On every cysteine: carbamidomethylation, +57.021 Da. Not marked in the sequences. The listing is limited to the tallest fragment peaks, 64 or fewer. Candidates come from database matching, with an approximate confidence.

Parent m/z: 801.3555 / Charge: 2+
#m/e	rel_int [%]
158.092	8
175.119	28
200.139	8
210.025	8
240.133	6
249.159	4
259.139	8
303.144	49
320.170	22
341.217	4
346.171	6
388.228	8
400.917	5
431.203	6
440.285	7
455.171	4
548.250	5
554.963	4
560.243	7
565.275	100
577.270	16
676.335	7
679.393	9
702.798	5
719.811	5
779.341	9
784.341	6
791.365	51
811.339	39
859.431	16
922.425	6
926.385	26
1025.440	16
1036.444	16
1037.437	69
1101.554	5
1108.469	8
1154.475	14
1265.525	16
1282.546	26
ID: YRQEVN(+0.98)MDAMSTR
Estimated probability: 0.99
Lower-ranked matches: none
PTMs: deamidation on N6
Precursor neutral mass: 1600.696 Da
Residues the ladder does not order: M7-D8, M10-T12
Fragment assignments:
* 175.12 = y1+ +R
* 565.28 = y5+
* 811.34 = y7+ +MD
* 926.39 = y8+ +N(+0.98)
* 1025.44 = y9+ +V
* 1154.48 = y10+ +E
* 1282.55 = y11+ +Q
* 719.81 = y12++ +R
* 320.17 = b2+ +YR
* 577.27 = b4+ +QE
* 676.34 = b5+ +V
* 791.37 = b6+ +N(+0.98)
* 1037.44 = b8+ +MD
* 1108.47 = b9+ +A
* 158.09 = y1-NH3+
* 259.14 = y2-NH3+
* 346.17 = y3-NH3+
* 548.25 = y5-NH3+
* 455.17 = y8-NH3++
* 1265.53 = y11-NH3+
* 303.14 = b2-NH3+
* 431.20 = b3-NH3+
* 560.24 = b4-NH3+

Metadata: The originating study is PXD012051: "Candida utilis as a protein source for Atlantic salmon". The sample was obtained from Salmo salar. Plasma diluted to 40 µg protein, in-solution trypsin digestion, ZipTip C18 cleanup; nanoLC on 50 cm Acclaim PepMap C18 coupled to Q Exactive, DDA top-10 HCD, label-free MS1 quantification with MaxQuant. Conditions of this sample: material: blood plasma. The protease used was trypsin. The mass spectrometer used for acquisition was Q Exactive.